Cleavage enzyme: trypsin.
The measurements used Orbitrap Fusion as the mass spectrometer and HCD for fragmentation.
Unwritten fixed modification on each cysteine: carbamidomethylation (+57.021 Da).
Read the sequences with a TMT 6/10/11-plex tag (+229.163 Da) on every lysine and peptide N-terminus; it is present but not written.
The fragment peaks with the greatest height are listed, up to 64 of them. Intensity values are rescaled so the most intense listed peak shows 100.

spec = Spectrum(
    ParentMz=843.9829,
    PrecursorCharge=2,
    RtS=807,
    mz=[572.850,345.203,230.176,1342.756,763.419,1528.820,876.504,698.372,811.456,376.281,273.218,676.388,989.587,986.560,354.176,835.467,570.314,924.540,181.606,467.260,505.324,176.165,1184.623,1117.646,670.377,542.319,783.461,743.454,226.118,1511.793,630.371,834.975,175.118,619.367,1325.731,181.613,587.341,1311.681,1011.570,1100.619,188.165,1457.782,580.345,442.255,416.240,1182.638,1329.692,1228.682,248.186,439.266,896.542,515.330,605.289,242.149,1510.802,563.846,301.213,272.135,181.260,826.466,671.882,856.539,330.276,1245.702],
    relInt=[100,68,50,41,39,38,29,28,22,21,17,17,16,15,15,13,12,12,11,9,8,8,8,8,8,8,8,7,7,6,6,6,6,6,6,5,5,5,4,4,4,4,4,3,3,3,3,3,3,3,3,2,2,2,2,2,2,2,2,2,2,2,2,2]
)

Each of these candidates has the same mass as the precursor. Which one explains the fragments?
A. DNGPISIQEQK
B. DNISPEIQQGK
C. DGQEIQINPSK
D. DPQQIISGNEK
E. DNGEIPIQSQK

DPQQIISGNEK, labeled D. Ion types: b and y; matched: 5 for A, 5 for B, 5 for C, 20 for D and 5 for E.

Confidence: 99%
Interpreted peaks: {"PQ internal": 226.118, "QI internal": 242.149, "b1": 345.203, "PQQ internal": 354.176, "y1": 376.281, "b2": 442.255, "PQQI internal": 467.260, "y2": 505.324, "a3": 542.319, "b3": 570.314, "PQQII internal": 580.345, "y3": 619.367, "a4": 670.377, "y10 2+": 671.882, "y4": 676.388, "b4": 698.372, "y5": 763.419, "a5": 783.461, "b5": 811.456, "precursor-H2O 2+": 834.975, "precursor-NH3 2+": 835.467, "y6": 876.504, "a6": 896.542, "b6": 924.540, "y7": 989.587, "b7": 1011.570, "y8-NH3": 1100.619, "y8": 1117.646, "b9": 1182.638, "y9-NH3": 1228.682, "y9": 1245.702, "b10": 1311.681, "y10-NH3": 1325.731, "y10": 1342.756}